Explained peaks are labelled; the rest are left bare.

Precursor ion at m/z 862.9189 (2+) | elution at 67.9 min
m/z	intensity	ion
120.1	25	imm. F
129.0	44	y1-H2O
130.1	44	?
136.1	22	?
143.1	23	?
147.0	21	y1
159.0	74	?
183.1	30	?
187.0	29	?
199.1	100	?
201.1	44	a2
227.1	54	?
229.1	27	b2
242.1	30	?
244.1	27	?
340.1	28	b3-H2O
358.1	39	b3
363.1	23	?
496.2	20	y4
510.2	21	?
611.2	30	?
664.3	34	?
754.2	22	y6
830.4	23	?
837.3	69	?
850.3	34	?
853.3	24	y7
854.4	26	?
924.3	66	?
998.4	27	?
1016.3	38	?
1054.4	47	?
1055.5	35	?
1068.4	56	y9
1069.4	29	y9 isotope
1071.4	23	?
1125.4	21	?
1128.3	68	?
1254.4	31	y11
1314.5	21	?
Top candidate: EVEISVSQVEEFDSK
Confidence: 0.99
PTMs: none | Calculated monoisotopic mass: 1723.8152 Da | Bond coverage: 8 of 14 | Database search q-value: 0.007 | Protein match: Uncharacterized protein (A0A913XA20) | Position in protein: 1284-1298 | Organism: Exaiptasia diaphana | Residues whose order the peaks leave open: E1-V2, S5-V6, S7-Q8, F12-S14

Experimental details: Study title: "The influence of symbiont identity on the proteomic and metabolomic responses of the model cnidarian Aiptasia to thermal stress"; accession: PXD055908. The material is from Exaiptasia diaphana. Recorded for this sample: material: host tissue fraction (symbionts removed). Digestion protease: trypsin. The mass spectrometer used was Orbitrap Fusion Lumos, with HCD as the fragmentation method. The fragment scans are low resolution (about ±0.5 m/z).